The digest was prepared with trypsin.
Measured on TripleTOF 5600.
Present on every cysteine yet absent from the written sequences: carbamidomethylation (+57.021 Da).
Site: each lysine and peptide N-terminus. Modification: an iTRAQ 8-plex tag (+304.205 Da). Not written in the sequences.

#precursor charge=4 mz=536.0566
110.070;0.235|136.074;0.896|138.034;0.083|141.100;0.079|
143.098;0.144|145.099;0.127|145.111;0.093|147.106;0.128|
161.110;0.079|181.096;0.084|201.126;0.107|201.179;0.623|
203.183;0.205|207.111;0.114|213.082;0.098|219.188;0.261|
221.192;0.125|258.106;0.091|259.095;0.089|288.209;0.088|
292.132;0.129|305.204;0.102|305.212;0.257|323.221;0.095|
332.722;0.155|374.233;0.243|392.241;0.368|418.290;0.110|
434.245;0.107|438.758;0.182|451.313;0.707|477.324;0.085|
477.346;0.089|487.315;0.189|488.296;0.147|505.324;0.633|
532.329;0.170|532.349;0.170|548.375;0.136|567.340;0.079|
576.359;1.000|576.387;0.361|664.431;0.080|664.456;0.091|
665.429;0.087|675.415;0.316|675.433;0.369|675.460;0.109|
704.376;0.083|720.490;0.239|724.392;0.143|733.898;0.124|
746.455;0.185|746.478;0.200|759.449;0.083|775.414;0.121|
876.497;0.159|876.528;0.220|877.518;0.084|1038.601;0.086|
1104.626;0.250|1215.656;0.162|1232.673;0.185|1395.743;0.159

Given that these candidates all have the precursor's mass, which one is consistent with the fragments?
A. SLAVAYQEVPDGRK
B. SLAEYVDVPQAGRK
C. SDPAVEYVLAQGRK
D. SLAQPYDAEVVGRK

(A)

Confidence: 0.99
Fragment ions:
ion	m/z
Imm-Y	136.074
internal-QE	258.106
tag ion	305.212
y3^2	332.722
b1	392.241
y5^2	438.758
y1	451.313
a2	477.324
b2-H2O	487.315
y6^2	488.296
b2	505.324
a3	548.375
b3	576.359
y3	664.431
b4	675.433
y10^2	733.898
b5	746.478
y5	876.528
y7	1104.626
y8-NH3	1215.656
y8	1232.673
y9	1395.743